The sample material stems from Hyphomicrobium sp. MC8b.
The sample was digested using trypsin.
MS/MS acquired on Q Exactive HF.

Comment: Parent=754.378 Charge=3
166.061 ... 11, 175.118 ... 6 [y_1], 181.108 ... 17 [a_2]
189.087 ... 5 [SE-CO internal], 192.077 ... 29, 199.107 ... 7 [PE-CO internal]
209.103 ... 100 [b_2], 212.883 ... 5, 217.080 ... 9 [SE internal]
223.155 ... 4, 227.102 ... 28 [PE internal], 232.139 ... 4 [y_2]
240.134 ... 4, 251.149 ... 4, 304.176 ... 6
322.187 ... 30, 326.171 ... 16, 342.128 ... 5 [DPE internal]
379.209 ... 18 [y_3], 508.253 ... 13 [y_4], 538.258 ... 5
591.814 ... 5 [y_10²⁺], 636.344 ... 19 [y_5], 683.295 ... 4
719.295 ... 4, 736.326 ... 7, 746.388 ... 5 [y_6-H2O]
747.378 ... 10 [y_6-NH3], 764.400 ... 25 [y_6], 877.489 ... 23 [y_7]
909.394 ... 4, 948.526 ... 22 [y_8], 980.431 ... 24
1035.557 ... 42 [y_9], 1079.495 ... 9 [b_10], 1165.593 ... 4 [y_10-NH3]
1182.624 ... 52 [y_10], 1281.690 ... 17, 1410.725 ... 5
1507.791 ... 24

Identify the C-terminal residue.
R, that is, arginine.

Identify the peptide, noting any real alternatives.
AHVSETDPEIFSAIQKEFGR
Certainty: very high, 99%
Could also be: none found

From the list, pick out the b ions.
b2 and b10.

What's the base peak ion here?
The ion at m/z 209.103 is b_2, corresponding to the first 2 residues (AH), charge 1+.